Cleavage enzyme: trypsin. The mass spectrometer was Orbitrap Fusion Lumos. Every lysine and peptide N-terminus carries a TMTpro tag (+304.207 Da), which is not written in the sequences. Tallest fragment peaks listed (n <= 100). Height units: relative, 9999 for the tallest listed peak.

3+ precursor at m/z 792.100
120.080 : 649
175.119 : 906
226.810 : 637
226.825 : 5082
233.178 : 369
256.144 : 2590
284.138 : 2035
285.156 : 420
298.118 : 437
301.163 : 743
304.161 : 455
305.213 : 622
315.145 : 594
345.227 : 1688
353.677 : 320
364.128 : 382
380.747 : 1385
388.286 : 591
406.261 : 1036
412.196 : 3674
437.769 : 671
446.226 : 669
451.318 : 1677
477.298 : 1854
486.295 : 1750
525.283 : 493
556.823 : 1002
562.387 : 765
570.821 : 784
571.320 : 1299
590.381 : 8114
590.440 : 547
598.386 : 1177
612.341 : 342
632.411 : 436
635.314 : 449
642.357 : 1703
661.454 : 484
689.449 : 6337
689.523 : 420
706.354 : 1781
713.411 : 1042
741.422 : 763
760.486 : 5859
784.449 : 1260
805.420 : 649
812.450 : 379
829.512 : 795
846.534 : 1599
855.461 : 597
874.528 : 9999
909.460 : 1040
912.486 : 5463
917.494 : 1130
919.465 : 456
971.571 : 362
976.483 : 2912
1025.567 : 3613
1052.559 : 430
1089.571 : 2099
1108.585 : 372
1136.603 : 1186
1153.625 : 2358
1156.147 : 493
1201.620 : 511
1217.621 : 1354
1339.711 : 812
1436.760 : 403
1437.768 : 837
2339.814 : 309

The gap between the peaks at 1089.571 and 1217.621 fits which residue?
The spacing of 128.050 matches glutamine (Q), whose residue mass is 128.059.

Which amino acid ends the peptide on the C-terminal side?
Arginine, R.

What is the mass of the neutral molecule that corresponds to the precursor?
By the relation M = (m/z − 1.00728) × 3, M is 2373.278 Da.

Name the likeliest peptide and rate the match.
TALVANPWQLGNVAAM[Oxidation]LER (prob. 0.99)

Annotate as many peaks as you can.
175.119 is y(1), 256.144 is int. PW-CO, 284.138 is int. PW, 285.156 is int. VAN, 304.161 is y(2), 305.213 is tag ion, 315.145 is int. WQ, 353.677 is y(6)++, 406.261 is b(1), 412.196 is int. PWQ, 477.298 is b(2), 525.283 is int. PWQL, 562.387 is a(3), 571.320 is y(5)-CH4SO, 590.381 is b(3), 635.314 is y(5), 642.357 is y(6)-CH4SO, 661.454 is a(4), 689.449 is b(4), 706.354 is y(6), 741.422 is y(7)-CH4SO, 760.486 is b(5), 805.420 is y(7), 846.534 is a(6), 855.461 is y(8)-CH4SO, 874.528 is b(6), 912.486 is y(9)-CH4SO, 919.465 is y(8), 971.571 is b(7), 976.483 is y(9), 1025.567 is y(10)-CH4SO, 1089.571 is y(10), 1153.625 is y(11)-CH4SO, 1217.621 is y(11), 1339.711 is y(12)-CH4SO, 1436.760 is y(13)-CH4SO